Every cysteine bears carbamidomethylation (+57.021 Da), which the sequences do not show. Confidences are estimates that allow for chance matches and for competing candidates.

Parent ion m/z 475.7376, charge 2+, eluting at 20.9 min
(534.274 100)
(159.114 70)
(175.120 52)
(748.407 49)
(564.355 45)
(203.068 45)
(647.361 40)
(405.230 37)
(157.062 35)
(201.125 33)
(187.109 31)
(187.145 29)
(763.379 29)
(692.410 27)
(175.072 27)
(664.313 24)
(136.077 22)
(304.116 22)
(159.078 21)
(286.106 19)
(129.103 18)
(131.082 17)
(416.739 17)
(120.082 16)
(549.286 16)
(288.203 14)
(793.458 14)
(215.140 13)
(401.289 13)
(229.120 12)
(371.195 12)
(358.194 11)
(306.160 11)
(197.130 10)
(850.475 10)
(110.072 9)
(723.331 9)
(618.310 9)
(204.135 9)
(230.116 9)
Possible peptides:
- SDTLEVMR (99%)
Mods: none
Molecular formula: C38H67N11O15S
Monoisotopic mass: 949.4539 Da
Mass error: +7.1 ppm
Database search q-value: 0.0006
Observed mass: 949.461 Da
Specificity: one end was not made by the enzyme
Residues whose order the peaks leave open: S1-D2
What each peak is:
(534.274 100) (y4)
(159.114 70) (unassigned)
(175.120 52) (y1)
(748.407 49) (y6)
(564.355 45) (unassigned)
(203.068 45) (b2)
(647.361 40) (y5)
(405.230 37) (y3)
(157.062 35) (unassigned)
(201.125 33) (unassigned)
(187.109 31) (unassigned)
(187.145 29) (unassigned)
(763.379 29) (unassigned)
(692.410 27) (unassigned)
(175.072 27) (a2)
(664.313 24) (unassigned)
(136.077 22) (unassigned)
(304.116 22) (b3)
(159.078 21) (unassigned)
(286.106 19) (b3-H2O)
(129.103 18) (unassigned)
(131.082 17) (unassigned)
(416.739 17) (unassigned)
(120.082 16) (unassigned)
(549.286 16) (unassigned)
(288.203 14) (unassigned)
(793.458 14) (unassigned)
(215.140 13) (unassigned)
(401.289 13) (unassigned)
(229.120 12) (unassigned)
(371.195 12) (unassigned)
(358.194 11) (unassigned)
(306.160 11) (y2)
(197.130 10) (unassigned)
(850.475 10) (unassigned)
(110.072 9) (unassigned)
(723.331 9) (unassigned)
(618.310 9) (unassigned)
(204.135 9) (unassigned)
(230.116 9) (unassigned)

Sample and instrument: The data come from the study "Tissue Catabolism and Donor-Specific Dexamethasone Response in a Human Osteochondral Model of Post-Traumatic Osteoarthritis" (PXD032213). Sampled organism(s): Homo sapiens. Recorded for this sample: material: explant culture medium; clinical group: normal (Collins grade 0-1); treatment: mechanical injury + TNF-alpha/IL-6/sIL-6R; dose: 60% strain impact; 25 ng/mL TNF-alpha + 50 ng/mL IL-6 + 250 ng/mL sIL-6R; time: pooled medium days 3-21; medium: low-glucose phenol red-free DMEM. The proteins underwent trypsin digestion. Instrument: Q Exactive HF-X, HCD.